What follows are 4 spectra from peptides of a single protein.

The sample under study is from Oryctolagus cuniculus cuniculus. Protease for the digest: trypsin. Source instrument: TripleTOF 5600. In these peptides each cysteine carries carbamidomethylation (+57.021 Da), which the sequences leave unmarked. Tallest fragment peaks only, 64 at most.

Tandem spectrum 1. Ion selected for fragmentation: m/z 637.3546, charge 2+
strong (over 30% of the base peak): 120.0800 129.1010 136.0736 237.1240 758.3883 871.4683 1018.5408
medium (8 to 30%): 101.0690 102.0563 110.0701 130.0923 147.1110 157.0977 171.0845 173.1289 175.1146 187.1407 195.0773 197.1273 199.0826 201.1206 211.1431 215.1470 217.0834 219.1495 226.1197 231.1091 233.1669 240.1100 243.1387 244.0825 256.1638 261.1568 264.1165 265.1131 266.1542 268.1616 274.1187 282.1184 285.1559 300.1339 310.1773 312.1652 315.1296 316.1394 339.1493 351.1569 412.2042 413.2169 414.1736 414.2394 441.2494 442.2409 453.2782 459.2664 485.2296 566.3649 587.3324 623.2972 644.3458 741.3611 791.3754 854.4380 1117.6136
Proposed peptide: GVVFINGQNLGR
P(correct): 0.99
Explained peaks: immonium F (120.0800), a2 (129.1010), b2 (157.0977), b3 (256.1638), internal FI (261.1568), internal ING (285.1559), internal NGQN (414.1736), y4-17 (442.2409), y4 (459.2664), y5 (587.3324), y6 (644.3458), y7-17 (741.3611), y7 (758.3883), y8-17 (854.4380), y8 (871.4683), y9 (1018.5408), y10 (1117.6136)

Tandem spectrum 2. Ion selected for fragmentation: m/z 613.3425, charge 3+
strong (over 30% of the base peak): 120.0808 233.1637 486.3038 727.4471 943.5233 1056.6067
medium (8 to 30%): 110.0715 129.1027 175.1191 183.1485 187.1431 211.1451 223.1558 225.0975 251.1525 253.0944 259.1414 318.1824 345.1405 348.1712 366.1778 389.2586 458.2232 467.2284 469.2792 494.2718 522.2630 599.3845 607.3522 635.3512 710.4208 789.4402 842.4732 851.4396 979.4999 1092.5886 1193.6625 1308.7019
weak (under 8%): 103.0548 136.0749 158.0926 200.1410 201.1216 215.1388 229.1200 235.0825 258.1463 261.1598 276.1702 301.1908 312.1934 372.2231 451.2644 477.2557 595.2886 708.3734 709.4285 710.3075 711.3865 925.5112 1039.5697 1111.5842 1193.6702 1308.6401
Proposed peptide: FIGVLDHLTDQLPITR
P(correct): 0.99
Explained peaks: immonium H (110.0715), immonium F (120.0808), y1-17 (158.0926), y1 (175.1191), internal LP-28 (183.1485), internal LT-28 (187.1431), internal LD-28 (201.1216), internal LP (211.1451), internal LT (215.1388), internal HL-28 (223.1558), internal DH-28 (225.0975), internal LD (229.1200), a2 (233.1637), internal HL (251.1525), internal DH (253.0944), y2-17 (259.1414), b2 (261.1598), y2 (276.1702), internal PIT (312.1934), b3 (318.1824), internal TDQ (345.1405), internal LDH (366.1778), y3-17 (372.2231), internal LTDQ (458.2232), internal DHLT (467.2284), y4-17 (469.2792), y4 (486.3038), y5 (599.3845), y6-18 (709.4285), y6-17 (710.4208), y12^2 (711.3865), y6 (727.4471), y14^2 (789.4402), y7 (842.4732), y8-18 (925.5112), y8 (943.5233), y9-17 (1039.5697), y9 (1056.6067), b10 (1111.5842), y10 (1193.6625), y11 (1308.7019)

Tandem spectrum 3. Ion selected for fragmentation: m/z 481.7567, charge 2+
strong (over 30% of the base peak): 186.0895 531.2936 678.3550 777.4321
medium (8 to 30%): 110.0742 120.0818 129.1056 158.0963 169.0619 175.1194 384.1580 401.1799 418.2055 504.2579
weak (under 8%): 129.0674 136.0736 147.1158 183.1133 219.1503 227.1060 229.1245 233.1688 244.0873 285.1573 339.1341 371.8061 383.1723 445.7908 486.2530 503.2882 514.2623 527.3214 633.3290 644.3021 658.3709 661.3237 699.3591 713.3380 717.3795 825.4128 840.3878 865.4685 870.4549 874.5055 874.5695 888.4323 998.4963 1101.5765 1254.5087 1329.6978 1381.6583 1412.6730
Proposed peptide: GQVFLNER
P(correct): 0.99
Explained peaks: immonium F (120.0818), a2 (158.0963), b2-17 (169.0619), y1 (175.1194), b2 (186.0895), b3 (285.1573), y3-17 (401.1799), y3 (418.2055), y4-17 (514.2623), y4 (531.2936), y5-17 (661.3237), y5 (678.3550), y6 (777.4321)

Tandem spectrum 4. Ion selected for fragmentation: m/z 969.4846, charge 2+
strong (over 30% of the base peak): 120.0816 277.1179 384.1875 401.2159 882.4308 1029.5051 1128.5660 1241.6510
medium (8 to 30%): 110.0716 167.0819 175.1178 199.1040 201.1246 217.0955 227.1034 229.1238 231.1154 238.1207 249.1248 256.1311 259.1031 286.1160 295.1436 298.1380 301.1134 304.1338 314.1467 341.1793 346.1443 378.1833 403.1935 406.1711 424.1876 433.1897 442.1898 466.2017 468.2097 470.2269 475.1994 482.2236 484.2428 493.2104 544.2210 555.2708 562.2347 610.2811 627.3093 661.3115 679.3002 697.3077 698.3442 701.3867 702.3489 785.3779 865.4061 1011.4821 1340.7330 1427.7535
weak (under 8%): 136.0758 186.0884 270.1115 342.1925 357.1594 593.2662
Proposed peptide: EFFSSVIVFPSAPEPER
P(correct): 0.99
Explained peaks: immonium F (120.0816), y1 (175.1178), internal PE (227.1034), internal PSA-18 (238.1207), a2 (249.1248), internal PSA (256.1311), b2-18 (259.1031), b2 (277.1179), internal FF (295.1436), internal APE (298.1380), y3-17 (384.1875), y3 (401.2159), b3-18 (406.1711), b3 (424.1876), internal PSAPE (482.2236), b4-18 (493.2104), y5-17 (610.2811), y5 (627.3093), b6-18 (679.3002), y6 (698.3442), y7 (785.3779), y8-17 (865.4061), y8 (882.4308), y9-18 (1011.4821), y9 (1029.5051), y10 (1128.5660), y11 (1241.6510), y12 (1340.7330), y13 (1427.7535)

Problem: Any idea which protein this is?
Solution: Uncharacterized protein (LOC103345049, G1U335).

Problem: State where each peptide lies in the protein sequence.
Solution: EFFSSVIVFPSAPEPER (363-379), GQVFLNER (453-460), FIGVLDHLTDQLPITR (461-476), GVVFINGQNLGR (578-589).

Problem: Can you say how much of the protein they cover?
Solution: Coverage = 53/635 residues = 8%.